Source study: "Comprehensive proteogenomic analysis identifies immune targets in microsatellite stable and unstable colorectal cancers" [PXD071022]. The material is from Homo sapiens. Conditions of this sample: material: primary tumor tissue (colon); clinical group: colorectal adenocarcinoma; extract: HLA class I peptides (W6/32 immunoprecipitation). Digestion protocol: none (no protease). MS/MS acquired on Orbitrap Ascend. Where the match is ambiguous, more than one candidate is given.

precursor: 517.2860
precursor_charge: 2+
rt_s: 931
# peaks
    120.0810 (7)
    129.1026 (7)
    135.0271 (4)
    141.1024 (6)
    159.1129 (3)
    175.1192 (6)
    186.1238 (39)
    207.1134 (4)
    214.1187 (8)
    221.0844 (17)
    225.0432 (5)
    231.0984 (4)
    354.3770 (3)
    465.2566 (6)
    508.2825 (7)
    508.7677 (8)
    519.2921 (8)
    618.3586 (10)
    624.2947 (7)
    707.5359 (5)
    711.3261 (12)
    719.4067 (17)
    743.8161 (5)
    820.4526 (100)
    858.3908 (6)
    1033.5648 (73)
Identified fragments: 175.12 y1, 519.29 y4, 618.36 y5, 719.41 y6, 820.45 y7, 214.12 b2, 186.12 a2, 508.28 prec-18^2+, 1033.56 prec
Interpretation: NVTTVDTKR
Match confidence: high
Calculated mass: 1032.5564 Da | Precursor mass error: +1.0 ppm | Explained intensity: 71% | Backbone bonds with an ion: 5 of 8 | Taxon: Homo sapiens | Measured neutral mass: 1032.557 Da | Residues the ladder does not order: N1-V2, D6-K8